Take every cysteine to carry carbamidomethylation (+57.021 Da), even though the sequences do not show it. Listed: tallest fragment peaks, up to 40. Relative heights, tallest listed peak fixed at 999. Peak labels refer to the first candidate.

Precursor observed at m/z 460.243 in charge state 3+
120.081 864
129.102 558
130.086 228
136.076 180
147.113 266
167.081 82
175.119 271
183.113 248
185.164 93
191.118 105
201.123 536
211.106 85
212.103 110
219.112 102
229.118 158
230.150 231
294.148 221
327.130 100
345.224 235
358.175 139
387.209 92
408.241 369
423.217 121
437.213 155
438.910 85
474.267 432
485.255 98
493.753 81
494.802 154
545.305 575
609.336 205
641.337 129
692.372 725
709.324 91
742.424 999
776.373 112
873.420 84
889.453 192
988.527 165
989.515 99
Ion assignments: {"147.113": "y1 +K", "294.148": "y2 +M[Oxidation]", "641.337": "y10 2+", "212.103": "b2 +PN", "327.130": "b3 +D", "873.420": "b7", "437.213": "b7 2+", "493.753": "b8 2+ +L", "129.102": "y1-H2O", "130.086": "y1-NH3", "230.150": "y2-CH4SO", "609.336": "y10-CH4SO 2+", "438.910": "precursor-CH4SO 3+", "136.076": "imm. Y"}
Match: PNDNRYLLVM[Oxidation]K
Posterior probability: 99%
PTMs: oxidation on M10
Chemical formula: C60H99N17O18S
Monoisotopic mass: 1377.7075 Da
Cleavages seen: 7 of 10
Protein match: Sodium/potassium-transporting ATPase subunit alpha-3 (Atp1a3, Q6PIC6)
Protein positions: 488-498
Protein's organism: Mus musculus
Stretches of unproven order: N4-L7

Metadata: The sample originates from Mus musculus. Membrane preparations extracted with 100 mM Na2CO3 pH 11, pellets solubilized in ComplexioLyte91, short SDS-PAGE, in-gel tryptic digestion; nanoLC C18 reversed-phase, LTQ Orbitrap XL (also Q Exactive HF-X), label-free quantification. Sample details: genotype: wild type; material: forebrain; extract: integral membrane fraction (carbonate-extracted); time: adult. Cleaved with trypsin.